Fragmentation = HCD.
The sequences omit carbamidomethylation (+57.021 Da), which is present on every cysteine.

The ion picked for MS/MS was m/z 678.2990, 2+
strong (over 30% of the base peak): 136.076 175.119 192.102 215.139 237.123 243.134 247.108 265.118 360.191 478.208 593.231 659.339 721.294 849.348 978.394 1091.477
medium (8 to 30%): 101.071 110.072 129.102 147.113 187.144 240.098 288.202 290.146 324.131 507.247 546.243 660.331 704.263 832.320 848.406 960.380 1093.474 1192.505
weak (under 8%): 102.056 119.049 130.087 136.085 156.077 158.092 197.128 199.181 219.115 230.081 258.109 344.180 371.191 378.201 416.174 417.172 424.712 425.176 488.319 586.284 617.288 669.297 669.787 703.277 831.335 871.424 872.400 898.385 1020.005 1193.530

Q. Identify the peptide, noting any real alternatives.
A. YTLEQQDGMDR - almost certain, 99%

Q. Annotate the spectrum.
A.
175.119  y1
290.146  y2
478.208  y4
593.231  y5
721.294  y6
849.348  y7
425.176  y7++
978.394  y8
1091.477  y9
546.243  y9++
265.118  b2
378.201  b3
507.247  b4
158.092  y1-NH3
703.277  y6-H2O
704.263  y6-NH3
831.335  y7-H2O
832.320  y7-NH3
416.174  y7-H2O++
960.380  y8-H2O
247.108  b2-H2O
360.191  b3-H2O
617.288  b5-H2O
237.123  a2
669.297  prec-H2O++
669.787  prec-NH3++
187.144  int. TL-CO
197.128  int. TL-H2O
215.139  int. TL
240.098  int. EQ-H2O
243.134  int. LE
258.109  int. EQ
344.180  int. TLE
371.191  int. LEQ
101.071  imm(Q)
102.056  imm(E)
136.076  imm(Y)

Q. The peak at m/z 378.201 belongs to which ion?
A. What appears at m/z 378.201 is b3, namely the first 3 residues (YTL), charge 1+.

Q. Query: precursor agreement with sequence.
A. The m/z calculates to 678.2984, so the error is +0.8 ppm.

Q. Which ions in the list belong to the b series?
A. b2, b3 and b4.

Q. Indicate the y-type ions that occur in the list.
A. y1, y2, y4, y5, y6, y7, y8 and y9.